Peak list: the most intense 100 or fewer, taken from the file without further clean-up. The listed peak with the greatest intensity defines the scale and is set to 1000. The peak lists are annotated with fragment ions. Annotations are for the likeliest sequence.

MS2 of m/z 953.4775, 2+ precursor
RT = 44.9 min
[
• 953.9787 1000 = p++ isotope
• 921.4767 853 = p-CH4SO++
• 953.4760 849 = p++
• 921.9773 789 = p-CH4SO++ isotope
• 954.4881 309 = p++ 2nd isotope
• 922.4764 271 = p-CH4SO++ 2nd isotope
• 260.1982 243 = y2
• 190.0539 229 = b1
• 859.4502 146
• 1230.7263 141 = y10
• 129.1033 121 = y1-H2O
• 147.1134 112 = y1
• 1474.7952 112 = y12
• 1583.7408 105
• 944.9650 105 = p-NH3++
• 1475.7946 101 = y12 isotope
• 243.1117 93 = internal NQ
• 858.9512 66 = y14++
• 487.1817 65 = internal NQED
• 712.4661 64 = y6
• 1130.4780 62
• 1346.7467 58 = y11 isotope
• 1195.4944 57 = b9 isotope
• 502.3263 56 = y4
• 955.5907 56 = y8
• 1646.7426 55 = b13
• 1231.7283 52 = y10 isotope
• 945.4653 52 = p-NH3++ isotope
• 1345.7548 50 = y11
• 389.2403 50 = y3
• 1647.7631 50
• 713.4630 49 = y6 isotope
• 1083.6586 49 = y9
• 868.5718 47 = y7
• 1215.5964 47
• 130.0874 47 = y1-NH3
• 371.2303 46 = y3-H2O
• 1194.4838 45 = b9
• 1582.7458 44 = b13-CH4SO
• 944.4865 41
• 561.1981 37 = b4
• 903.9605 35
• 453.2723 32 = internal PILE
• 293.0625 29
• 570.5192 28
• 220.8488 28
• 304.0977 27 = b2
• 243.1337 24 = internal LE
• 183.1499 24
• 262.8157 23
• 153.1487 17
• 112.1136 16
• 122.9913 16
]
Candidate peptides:
#1 [+42.0106]-M[+15.9949]NQEDFQSRPILELK (prob. 0.99)
PTMs: acetylation on the N-terminus and oxidation on M1 | Formula: C82H132N22O28S | Precursor error: +5.4 ppm | Matched intensity: 91% | Cleavages seen: 13 of 14 | Observed mass: 1904.940 Da

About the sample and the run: Sample: Homo sapiens. Proteolysis: trypsin. The technique used to fragment the peptides was HCD.